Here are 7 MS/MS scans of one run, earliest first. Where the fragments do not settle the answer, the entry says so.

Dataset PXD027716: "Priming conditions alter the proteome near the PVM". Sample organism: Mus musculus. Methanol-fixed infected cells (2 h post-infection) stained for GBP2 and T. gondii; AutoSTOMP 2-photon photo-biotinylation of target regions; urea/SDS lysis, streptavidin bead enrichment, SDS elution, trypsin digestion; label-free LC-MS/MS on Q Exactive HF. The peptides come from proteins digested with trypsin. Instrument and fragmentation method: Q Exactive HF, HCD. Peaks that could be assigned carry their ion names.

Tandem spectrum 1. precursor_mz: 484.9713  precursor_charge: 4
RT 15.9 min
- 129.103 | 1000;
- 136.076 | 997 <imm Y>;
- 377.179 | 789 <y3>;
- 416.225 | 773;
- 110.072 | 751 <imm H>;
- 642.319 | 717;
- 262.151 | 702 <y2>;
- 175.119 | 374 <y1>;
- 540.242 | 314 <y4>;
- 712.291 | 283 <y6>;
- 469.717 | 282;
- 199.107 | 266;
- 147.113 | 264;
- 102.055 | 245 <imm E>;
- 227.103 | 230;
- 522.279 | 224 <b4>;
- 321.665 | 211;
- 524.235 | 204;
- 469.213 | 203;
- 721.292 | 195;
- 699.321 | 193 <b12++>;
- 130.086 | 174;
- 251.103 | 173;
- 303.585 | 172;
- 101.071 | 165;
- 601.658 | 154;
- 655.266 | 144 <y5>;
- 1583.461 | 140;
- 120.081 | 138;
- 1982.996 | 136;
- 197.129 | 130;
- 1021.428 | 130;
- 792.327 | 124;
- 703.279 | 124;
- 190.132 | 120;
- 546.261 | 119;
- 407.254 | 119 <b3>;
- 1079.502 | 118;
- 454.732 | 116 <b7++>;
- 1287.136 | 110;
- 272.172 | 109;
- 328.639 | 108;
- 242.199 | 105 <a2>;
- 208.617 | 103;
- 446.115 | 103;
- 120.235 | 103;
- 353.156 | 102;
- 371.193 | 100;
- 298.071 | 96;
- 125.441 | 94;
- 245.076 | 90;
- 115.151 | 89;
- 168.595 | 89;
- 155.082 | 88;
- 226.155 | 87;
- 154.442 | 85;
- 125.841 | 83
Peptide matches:
  RLHDEKEETSGN[Deamidated]YDSR: 99%
Formula: C78H121N25O33
Theoretical neutral mass: 1935.8559 Da
Precursor mass error: +0.1 ppm
From protein: Protein diaphanous homolog 1 (Diaph1, O08808)
Organism: Mus musculus

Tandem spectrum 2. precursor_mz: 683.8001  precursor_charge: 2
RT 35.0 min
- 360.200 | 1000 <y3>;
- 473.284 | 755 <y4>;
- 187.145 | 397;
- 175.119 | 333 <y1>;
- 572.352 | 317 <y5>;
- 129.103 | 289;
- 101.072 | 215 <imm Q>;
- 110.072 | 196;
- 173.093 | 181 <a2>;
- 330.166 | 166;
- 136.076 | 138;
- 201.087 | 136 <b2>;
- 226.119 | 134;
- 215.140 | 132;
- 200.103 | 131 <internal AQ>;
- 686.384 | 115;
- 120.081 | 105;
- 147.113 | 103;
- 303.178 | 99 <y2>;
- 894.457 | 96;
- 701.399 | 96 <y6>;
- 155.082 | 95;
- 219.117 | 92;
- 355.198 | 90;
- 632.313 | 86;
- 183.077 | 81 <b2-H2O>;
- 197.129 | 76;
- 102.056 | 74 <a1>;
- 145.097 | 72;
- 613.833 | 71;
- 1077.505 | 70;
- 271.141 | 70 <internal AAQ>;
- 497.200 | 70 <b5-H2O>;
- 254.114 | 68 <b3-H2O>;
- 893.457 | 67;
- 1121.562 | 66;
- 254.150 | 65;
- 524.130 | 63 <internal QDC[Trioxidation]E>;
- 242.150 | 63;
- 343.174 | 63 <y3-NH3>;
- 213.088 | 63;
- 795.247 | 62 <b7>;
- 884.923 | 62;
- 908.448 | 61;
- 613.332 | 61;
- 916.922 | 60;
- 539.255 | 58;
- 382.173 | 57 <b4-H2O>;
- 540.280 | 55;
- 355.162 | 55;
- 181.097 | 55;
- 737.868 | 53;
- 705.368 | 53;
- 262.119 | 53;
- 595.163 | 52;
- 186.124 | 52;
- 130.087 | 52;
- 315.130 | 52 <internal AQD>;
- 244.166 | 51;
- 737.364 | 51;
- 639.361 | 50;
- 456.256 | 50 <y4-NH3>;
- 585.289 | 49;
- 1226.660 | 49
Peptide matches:
  EAAQDC[Trioxidation]EVLGQR: 90%
Formula: C52H87N17O24S
Theoretical neutral mass: 1365.5831 Da
Precursor mass error: +1.9 ppm
From protein: Thromboxane-A synthase (Tbxas1, P36423)
Organism: Mus musculus

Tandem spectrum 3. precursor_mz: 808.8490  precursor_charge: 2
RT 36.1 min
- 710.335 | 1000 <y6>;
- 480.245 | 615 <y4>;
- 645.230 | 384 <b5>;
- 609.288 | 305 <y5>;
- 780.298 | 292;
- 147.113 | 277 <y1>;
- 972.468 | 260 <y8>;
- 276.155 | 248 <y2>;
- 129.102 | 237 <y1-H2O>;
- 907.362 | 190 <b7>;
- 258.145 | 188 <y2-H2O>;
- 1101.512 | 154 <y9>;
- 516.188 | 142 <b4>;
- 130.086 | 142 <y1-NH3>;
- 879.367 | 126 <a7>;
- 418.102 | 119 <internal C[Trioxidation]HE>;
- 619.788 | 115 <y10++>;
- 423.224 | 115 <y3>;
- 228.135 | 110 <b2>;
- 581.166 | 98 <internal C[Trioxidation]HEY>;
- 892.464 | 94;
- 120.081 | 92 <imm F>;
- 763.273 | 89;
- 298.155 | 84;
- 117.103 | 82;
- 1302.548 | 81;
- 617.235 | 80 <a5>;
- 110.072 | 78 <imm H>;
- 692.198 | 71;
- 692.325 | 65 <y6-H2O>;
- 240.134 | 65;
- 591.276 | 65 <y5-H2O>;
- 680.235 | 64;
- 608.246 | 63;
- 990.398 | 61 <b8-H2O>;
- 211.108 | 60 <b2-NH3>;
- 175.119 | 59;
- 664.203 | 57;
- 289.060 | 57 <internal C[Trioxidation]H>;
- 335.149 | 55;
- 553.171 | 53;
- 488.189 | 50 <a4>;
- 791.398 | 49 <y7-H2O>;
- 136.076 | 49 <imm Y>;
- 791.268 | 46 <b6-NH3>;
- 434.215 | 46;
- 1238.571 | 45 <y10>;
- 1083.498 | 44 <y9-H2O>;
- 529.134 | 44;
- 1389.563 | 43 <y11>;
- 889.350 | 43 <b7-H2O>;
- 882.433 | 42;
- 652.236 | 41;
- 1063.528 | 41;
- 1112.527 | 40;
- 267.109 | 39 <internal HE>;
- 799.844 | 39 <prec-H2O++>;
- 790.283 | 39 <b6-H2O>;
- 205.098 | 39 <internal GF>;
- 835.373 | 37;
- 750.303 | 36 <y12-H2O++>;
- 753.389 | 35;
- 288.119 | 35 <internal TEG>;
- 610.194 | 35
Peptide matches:
  VQC[Trioxidation]HEYVTEGFEK: 90%
Formula: C69H101N17O26S
Theoretical neutral mass: 1615.6824 Da
Precursor mass error: +0.6 ppm
From protein: Prostaglandin reductase 1 (Ptgr1, Q91YR9)
Organism: Mus musculus

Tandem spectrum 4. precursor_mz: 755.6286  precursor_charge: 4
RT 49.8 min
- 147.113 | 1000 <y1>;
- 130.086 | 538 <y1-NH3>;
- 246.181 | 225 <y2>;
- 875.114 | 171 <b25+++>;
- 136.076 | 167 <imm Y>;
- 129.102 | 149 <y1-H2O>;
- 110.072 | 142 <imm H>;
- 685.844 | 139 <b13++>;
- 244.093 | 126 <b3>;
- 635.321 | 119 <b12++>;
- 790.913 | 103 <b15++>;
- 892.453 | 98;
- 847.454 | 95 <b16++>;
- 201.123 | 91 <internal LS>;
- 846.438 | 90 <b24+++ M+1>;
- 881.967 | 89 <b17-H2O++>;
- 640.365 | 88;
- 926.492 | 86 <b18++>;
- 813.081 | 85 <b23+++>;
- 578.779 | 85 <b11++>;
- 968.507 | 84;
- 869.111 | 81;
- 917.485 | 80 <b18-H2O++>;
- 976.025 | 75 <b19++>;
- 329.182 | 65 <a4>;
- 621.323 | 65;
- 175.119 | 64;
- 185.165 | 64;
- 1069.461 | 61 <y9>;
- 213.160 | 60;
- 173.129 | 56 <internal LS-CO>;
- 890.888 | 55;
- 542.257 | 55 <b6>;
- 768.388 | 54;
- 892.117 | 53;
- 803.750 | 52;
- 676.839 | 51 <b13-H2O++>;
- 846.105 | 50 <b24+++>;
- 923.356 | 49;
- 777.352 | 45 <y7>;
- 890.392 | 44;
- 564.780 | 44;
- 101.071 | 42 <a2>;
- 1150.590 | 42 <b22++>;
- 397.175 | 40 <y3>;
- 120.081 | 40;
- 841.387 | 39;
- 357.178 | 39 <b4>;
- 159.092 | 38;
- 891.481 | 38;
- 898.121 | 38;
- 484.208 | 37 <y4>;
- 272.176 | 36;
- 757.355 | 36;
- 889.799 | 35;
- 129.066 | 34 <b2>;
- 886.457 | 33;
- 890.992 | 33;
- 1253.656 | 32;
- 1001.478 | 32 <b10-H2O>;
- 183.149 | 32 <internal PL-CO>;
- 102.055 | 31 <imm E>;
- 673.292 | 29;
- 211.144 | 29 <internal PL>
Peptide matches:
  GADINAPDKHHITPLLSAVYEGHVSC[Trioxidation]VK: 90%
Formula: C131H207N37O43S
Theoretical neutral mass: 3018.4869 Da
Precursor mass error: -0.5 ppm
From protein: Myotrophin (Mtpn, P62774)
Organism: Mus musculus

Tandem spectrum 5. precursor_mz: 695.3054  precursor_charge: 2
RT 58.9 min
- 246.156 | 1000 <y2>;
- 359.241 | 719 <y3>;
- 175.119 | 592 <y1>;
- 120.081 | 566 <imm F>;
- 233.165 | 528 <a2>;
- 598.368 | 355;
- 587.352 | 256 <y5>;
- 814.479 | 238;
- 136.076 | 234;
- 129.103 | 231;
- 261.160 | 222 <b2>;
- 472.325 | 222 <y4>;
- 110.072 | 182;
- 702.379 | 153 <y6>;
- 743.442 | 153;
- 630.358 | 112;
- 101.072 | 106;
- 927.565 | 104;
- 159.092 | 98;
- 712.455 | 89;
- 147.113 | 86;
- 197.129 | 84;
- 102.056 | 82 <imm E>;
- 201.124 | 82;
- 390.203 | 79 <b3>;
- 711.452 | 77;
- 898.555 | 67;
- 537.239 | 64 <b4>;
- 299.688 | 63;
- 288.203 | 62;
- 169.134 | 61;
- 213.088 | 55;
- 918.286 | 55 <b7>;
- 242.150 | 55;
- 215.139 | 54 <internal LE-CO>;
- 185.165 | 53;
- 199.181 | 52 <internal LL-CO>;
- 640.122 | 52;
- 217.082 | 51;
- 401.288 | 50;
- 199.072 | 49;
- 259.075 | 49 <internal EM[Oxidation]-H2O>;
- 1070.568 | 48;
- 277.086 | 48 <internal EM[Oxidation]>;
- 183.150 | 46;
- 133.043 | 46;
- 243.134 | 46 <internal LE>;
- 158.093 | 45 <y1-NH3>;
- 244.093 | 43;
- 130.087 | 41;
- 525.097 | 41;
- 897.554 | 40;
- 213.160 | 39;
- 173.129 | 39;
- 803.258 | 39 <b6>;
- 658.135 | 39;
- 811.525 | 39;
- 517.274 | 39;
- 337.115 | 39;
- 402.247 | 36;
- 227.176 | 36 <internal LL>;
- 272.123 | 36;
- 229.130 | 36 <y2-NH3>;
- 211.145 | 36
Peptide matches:
  FLEM[Oxidation]C[Trioxidation]DDLLAR: 90%
Formula: C57H92N14O22S2
Theoretical neutral mass: 1388.5952 Da
Precursor mass error: +0.8 ppm
From protein: Heat shock 70 kDa protein 4 (Hspa4, Q61316)
Organism: Mus musculus

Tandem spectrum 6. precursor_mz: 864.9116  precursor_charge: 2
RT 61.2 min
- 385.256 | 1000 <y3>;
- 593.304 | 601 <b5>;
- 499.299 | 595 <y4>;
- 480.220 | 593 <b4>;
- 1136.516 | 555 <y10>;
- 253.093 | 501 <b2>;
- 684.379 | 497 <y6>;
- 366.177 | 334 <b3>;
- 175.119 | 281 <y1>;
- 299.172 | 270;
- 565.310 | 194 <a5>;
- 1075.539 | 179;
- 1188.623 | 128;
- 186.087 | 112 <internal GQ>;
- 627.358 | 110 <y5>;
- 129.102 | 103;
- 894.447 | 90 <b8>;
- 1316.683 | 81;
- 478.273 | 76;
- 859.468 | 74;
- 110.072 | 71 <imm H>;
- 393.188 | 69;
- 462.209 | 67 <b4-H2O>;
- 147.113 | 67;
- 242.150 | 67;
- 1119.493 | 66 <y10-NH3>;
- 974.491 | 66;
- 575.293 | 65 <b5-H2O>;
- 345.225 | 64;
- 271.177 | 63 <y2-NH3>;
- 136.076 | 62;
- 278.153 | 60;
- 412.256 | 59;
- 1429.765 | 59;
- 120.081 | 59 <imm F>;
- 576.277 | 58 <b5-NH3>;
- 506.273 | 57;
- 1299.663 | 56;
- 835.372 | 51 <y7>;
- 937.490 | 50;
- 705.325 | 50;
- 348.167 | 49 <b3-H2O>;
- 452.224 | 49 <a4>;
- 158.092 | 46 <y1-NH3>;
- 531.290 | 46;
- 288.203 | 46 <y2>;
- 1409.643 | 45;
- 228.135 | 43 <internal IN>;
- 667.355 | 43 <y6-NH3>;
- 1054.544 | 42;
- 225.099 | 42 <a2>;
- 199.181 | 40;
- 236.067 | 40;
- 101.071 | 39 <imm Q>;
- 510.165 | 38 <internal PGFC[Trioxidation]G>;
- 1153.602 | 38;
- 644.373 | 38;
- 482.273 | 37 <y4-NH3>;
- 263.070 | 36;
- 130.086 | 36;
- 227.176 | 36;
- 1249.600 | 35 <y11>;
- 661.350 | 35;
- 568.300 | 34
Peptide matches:
  DHINLPGFC[Trioxidation]GQNPLR: 90%
Formula: C73H113N23O24S
Theoretical neutral mass: 1727.8050 Da
Precursor mass error: +2.1 ppm

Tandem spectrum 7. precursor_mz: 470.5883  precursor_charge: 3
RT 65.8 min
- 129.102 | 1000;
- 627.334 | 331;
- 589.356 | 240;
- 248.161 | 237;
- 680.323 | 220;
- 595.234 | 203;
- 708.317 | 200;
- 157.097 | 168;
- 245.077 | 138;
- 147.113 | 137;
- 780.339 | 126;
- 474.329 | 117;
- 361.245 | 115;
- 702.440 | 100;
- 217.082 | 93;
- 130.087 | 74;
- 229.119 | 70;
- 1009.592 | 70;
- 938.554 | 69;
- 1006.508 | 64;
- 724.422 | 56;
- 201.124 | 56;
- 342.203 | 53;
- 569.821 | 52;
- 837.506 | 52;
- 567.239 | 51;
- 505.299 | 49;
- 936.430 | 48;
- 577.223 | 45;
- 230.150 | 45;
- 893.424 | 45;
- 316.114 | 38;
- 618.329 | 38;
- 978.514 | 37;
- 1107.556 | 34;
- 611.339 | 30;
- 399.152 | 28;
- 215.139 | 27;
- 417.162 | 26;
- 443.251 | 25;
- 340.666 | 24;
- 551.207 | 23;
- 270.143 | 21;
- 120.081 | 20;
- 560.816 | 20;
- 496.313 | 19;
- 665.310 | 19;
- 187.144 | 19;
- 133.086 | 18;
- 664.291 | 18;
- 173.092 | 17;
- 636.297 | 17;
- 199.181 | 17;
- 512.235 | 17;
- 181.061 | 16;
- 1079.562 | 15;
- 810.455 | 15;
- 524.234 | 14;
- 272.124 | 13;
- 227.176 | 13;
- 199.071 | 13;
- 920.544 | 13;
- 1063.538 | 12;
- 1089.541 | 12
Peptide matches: unknown